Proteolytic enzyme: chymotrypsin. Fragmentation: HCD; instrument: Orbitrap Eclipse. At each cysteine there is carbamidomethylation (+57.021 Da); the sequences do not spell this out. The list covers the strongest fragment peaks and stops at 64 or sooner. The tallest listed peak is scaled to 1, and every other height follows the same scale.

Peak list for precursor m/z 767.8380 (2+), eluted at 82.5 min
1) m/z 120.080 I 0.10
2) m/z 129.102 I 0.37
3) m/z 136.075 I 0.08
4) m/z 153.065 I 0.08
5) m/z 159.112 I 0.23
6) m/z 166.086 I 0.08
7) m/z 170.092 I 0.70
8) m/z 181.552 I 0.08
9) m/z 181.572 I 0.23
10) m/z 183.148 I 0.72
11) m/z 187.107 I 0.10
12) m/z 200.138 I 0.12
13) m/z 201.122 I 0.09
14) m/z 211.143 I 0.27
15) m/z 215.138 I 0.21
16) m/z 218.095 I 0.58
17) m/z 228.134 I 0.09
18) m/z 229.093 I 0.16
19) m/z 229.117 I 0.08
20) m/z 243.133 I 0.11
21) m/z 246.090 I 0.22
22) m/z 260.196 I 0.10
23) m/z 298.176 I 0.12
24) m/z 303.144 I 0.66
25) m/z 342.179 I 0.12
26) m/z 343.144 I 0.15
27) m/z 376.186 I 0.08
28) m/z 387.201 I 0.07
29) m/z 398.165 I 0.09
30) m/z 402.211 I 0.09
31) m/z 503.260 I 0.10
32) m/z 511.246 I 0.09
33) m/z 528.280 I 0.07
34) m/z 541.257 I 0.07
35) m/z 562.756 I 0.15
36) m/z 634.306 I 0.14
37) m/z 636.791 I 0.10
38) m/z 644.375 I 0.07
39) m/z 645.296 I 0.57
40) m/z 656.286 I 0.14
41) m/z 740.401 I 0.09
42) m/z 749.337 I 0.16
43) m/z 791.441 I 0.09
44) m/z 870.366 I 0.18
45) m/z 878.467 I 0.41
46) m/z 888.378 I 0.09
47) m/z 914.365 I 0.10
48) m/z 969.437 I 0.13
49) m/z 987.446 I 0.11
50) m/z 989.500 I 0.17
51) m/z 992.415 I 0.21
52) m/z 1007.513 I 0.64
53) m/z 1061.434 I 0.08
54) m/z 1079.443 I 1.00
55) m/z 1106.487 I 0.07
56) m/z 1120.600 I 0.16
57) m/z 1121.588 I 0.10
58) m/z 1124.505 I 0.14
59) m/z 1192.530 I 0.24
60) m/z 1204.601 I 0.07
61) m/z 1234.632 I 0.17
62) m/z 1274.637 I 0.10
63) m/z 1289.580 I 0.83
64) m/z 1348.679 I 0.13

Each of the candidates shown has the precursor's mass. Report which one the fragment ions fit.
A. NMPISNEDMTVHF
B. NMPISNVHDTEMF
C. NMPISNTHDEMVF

A fits best.

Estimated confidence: 99%
Annotated peaks: 120.080 = imm F, 166.086 = y1, 183.148 = internal-PI-CO, 201.122 = internal-IS, 211.143 = internal-PI, 218.095 = a2, 246.090 = b2, 298.176 = internal-PIS, 303.144 = y2, 343.144 = b3, 402.211 = y3, 503.260 = y4, 541.257 = internal-PISNE, 634.306 = y5, 645.296 = y11²⁺, 656.286 = internal-PISNED, 749.337 = y6, 992.415 = y8, 1061.434 = y9-H2O, 1079.443 = y9, 1192.530 = y10, 1289.580 = y11